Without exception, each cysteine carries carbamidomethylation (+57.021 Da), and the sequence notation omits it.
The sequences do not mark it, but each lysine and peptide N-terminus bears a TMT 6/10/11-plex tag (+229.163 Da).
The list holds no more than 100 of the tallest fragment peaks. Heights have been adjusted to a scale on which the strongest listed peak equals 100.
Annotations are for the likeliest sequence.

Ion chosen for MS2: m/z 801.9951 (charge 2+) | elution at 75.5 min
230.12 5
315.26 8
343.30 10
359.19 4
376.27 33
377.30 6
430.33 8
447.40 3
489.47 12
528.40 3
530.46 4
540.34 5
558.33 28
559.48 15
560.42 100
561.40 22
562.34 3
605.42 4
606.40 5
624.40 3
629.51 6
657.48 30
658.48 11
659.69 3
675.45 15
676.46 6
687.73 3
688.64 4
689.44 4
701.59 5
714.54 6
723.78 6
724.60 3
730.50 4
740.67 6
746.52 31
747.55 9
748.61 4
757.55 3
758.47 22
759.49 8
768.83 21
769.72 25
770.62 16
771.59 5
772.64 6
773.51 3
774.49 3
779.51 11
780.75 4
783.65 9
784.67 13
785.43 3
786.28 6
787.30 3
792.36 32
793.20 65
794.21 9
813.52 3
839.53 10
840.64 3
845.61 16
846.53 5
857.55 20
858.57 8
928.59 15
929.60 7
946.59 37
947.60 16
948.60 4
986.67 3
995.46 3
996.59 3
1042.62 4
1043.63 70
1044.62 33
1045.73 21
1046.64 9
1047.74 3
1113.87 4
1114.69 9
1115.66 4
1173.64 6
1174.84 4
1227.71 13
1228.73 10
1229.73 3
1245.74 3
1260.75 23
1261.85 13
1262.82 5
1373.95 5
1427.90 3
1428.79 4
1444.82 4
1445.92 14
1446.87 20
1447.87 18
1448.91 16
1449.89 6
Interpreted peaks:
- 315.26: a1
- 343.30: b1
- 359.19: y1-NH3
- 376.27: y1
- 377.30: y1 isotope
- 430.33: b2
- 489.47: y2
- 530.46: a3
- 540.34: b3-H2O
- 558.33: b3
- 560.42: y3
- 561.40: y3 isotope
- 629.51: a4
- 657.48: b4
- 658.48: b4 isotope
- 675.45: y4
- 676.46: y4 isotope
- 730.50: a5
- 746.52: y5
- 747.55: y5 isotope
- 758.47: b5
- 759.49: b5 isotope
- 793.20: p-H2O(2+)
- 839.53: b6-H2O
- 845.61: y6
- 846.53: y6 isotope
- 857.55: b6
- 858.57: b6 isotope
- 928.59: b7
- 946.59: y7
- 947.60: y7 isotope
- 1043.63: b8
- 1044.62: b8 isotope
- 1114.69: b9
- 1115.66: b9 isotope
- 1173.64: y9
- 1227.71: b10
- 1228.73: b10 isotope
- 1260.75: y10
- 1261.85: y10 isotope
Candidates, best first:
* LSQVTVADALK, probability 99%
Modifications: only the fixed ones | Theoretical neutral mass: 1601.9758 Da | Precursor error: -0.1 ppm | From protein: 1-deoxy-D-xylulose 5-phosphate reductoisomerase (dxr, Q31N26) | Taxon: Synechococcus elongatus | Order not shown by the fragments: none

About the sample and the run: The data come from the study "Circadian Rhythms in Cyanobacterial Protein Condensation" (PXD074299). The sample originates from Synechococcus elongatus PCC 7942 = FACHB-805. The sample: strain: PCC 7942; time: dusk; extract: insoluble pellet fraction. enzyme=trypsin. Mass spectrometer Orbitrap Fusion Lumos, fragmentation CID. Low-resolution MS/MS; allow 0.5 m/z on fragment masses.